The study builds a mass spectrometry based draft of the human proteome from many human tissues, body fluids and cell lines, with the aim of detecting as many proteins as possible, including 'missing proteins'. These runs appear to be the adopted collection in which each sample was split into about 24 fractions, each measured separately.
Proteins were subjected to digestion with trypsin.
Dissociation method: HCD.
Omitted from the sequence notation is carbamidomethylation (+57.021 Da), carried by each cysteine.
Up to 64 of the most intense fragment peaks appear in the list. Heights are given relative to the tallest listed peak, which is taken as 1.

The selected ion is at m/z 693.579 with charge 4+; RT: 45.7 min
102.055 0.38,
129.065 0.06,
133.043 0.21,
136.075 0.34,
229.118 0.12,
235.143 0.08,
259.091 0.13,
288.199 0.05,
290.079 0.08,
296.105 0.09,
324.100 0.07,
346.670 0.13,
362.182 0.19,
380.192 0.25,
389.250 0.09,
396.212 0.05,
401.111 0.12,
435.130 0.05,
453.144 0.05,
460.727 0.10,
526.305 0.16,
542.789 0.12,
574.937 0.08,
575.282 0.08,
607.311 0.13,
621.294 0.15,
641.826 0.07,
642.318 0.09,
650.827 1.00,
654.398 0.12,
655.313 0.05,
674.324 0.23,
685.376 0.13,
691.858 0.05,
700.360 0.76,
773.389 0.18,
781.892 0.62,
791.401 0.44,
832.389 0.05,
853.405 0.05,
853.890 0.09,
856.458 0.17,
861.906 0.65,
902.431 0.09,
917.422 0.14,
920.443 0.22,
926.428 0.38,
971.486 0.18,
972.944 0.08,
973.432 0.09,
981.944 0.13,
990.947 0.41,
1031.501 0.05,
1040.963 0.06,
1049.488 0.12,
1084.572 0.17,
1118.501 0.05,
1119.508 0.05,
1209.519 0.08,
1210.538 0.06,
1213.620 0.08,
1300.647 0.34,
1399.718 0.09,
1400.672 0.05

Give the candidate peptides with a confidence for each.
{"[Acetyl]-VHTPSGAVEECYVSELDSDKHTIR": "99%"}

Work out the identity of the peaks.
mz,ion
102.055,immonium E
129.065,GA internal
133.043,immonium C(cam)
136.075,immonium Y
229.118,VE internal
259.091,EE internal
288.199,y(2)
290.079,EC internal
296.105,CY-CO internal
324.100,CY internal
346.670,b(7) 2+
362.182,b(3)-H2O
380.192,b(3)
389.250,y(3)
435.130,ECY-H2O internal
453.144,ECY internal
460.727,b(9) 2+
526.305,y(4)
542.789,y(9) 2+
574.937,y(14) 3+
607.311,y(10) 2+
621.294,b(6)
641.826,y(11)-H2O 2+
642.318,y(11)-NH3 2+
650.827,y(11) 2+
654.398,y(5)
674.324,b(7)-H2O
700.360,y(12) 2+
773.389,b(8)-H2O
781.892,y(13) 2+
791.401,b(8)
856.458,y(7)
861.906,y(14) 2+
902.431,b(9)-H2O
917.422,y(15)-H2O 2+
920.443,b(9)
926.428,y(15) 2+
971.486,y(8)
981.944,y(16)-H2O 2+
990.947,y(16) 2+
1049.488,b(10)
1084.572,y(9)
1209.519,b(11)
1213.620,y(10)
1300.647,y(11)
1399.718,y(12)

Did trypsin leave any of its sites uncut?
1, namely after K20.

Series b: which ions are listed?
b3, b6, b7, b8, b9, b10 and b11.

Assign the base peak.
Peak at m/z 650.827, assigned y(11) 2+: the last 11 residues (SELDSDKHTIR), charge 2+.